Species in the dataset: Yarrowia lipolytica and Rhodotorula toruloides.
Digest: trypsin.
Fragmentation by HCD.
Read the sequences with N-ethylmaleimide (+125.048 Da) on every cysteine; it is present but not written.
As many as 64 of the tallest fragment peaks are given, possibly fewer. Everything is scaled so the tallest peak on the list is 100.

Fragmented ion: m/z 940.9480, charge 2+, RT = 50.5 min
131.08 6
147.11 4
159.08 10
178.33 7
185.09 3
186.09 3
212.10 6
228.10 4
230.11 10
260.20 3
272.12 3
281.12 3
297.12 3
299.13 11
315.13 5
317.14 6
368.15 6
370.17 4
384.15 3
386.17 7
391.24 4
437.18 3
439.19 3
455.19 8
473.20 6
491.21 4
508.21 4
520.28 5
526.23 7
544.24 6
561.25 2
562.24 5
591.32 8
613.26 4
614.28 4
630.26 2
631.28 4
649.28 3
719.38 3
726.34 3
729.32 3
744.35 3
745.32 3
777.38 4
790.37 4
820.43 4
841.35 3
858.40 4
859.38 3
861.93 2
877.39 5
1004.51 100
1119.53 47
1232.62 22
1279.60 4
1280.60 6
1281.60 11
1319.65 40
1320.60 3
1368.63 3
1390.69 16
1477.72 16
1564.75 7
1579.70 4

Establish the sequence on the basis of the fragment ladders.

Precursor (2+) at m/z 940.9480: neutral mass 1879.881 Da.

y ladder (C-terminus first), start = water + proton (19.018):
y1 147.11: +128.09 = K
y2 260.20: +113.09 = L/I
y3 391.24: +131.04 = M
y4 520.28: +129.04 = E
y5 591.32: +71.04 = A
y6 719.38: +128.06 = Q
y7 820.43: +101.05 = T
y9 1004.51: +184.08 = a gap that could be P + S
y10 1119.53: +115.02 = D
y11 1232.62: +113.09 = L/I
y12 1319.65: +87.03 = S
y13 1390.69: +71.04 = A
y14 1477.72: +87.03 = S
y15 1564.75: +87.03 = S
MH+ - last y ion: 316.14 = a gap, left open

From a start of one proton (1.007), the b ions read from the N-terminal end:
b2 159.08: +158.07 = a gap that could be A + S, or G + T
b3 230.11: +71.03 = A
b4 317.14: +87.03 = S
b6 491.21: +174.07 = a gap consistent with S + S
b7 562.24: +71.03 = A
b8 649.28: +87.04 = S
b10 877.39: +228.11 = a gap that could be D + L/I, or E + V, or M + P

These singly charged ions give only part of the sequence: [158.07]ASSSASLD[184.08]TQAEMLK. Read L as L or I.

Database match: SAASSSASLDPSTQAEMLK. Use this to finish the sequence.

SA weighs 158.069, for the gap of 158.07.
PS weighs 184.085, for the gap of 184.08.
Calculated mass 1879.883 Da; observed 1879.881 Da.

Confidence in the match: 99%
What each peak is:
147.11  y1
260.20  y2
391.24  y3
520.28  y4
591.32  y5
719.38  y6
820.43  y7
1004.51  y9
1119.53  y10
1232.62  y11
1319.65  y12
1390.69  y13
1477.72  y14
1564.75  y15
159.08  b2
230.11  b3
317.14  b4
491.21  b6
562.24  b7
649.28  b8
877.39  b10
212.10  b3-H2O
299.13  b4-H2O
386.17  b5-H2O
473.20  b6-H2O
544.24  b7-H2O
631.28  b8-H2O
744.35  b9-H2O
859.38  b10-H2O
131.08  a2
614.28  int(PSTQAE)